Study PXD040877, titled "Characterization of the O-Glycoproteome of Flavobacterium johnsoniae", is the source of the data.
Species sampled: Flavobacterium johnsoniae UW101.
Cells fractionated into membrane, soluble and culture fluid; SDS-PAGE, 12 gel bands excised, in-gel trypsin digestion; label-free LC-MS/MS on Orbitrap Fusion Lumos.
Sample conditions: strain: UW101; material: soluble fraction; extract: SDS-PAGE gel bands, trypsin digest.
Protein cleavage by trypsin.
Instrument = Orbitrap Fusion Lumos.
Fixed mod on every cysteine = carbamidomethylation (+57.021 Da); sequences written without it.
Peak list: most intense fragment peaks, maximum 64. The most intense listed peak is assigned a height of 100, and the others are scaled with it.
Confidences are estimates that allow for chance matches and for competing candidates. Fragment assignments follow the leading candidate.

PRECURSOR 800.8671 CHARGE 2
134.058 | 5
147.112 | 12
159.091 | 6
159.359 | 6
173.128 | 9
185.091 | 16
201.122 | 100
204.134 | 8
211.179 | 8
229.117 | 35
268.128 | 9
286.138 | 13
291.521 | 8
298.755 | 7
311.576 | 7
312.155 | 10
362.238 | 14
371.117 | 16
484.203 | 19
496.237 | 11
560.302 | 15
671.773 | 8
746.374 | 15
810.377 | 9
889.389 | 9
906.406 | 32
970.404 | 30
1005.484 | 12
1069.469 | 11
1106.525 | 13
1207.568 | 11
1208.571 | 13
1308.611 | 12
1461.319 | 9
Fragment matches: {"147.112": "y1 +K", "362.238": "y3 +SK", "810.377": "y6 +WM[+15.9949]D", "970.404": "y7 +C", "1069.469": "y8 +V", "229.117": "b2 +DI", "560.302": "y5-CH4SO", "746.374": "y6-CH4SO", "906.406": "y7-CH4SO", "1106.525": "y9-CH4SO", "1207.568": "y10-CH4SO", "1308.611": "y11-CH4SO", "312.155": "b3-H2O", "201.122": "a2", "159.091": "immonium W", "1208.571": "y10-CH4SO isotope"}
Top hit: DITTTVCWM[+15.9949]DSKK
Confidence: 99%
Error: -4.8 ppm | Share of listed intensity explained: 65% | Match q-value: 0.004 | From protein: sulfate adenylyltransferase (Fjoh_1503, A5FJT5) | Protein's organism: Flavobacterium johnsoniae | Neutral mass: 1599.720 Da